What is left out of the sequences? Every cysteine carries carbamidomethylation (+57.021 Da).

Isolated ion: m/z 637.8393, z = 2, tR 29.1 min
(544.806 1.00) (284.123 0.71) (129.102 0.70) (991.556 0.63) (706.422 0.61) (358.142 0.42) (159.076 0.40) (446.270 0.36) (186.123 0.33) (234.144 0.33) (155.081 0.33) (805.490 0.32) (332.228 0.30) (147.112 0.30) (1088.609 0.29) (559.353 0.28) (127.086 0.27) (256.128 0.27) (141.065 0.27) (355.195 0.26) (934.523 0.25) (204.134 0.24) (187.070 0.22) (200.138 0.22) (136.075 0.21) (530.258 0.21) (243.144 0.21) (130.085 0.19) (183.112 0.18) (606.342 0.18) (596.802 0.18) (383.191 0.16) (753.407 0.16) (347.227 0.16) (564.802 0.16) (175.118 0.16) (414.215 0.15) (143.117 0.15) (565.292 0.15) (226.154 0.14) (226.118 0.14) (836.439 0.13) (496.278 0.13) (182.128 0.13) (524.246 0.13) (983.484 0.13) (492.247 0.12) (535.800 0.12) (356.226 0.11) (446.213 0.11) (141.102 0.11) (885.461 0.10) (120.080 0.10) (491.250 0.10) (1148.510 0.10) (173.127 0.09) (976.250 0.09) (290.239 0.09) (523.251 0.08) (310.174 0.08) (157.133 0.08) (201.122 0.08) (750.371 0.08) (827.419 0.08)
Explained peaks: y1 (147.112), y2 (204.134), y3 (332.228), y4 (446.270), y5 (559.353), y6 (706.422), y7 (805.490), y8 (934.523), y9 (991.556), y9(2+) (496.278), y10 (1088.609), y10(2+) (544.806), b2 (187.070), b3 (284.123), y1-H2O (129.102), y1-NH3 (130.085), y2-H2O (186.123), y10-H2O(2+) (535.800), a2 (159.076), a3 (256.128), internal PG-CO (127.086), internal PG (155.081), internal NK (243.144), internal INK (356.226), internal PGEV (383.191), internal PGEVF (530.258), immonium F (120.080)
Candidate: GEPGEVFINKGK
Reliability: 99%
Other candidates: none close
Molecular formula: C57H91N15O18 | Monoisotopic mass: 1273.6667 Da | Precursor mass error: -2.0 ppm | Bond coverage: 10 of 11 | Protein's organism: Homo sapiens | Observed mass: 1273.664 Da

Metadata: Source organism: Homo sapiens. Sample conditions: clinical group: histologically normal; time: fetal; material: testis; extract: basic reversed-phase peptide fractionation; method: basic reversed-phase fractionation, LTQ Orbitrap Elite; fraction: 21. Peptide fragmentation: HCD.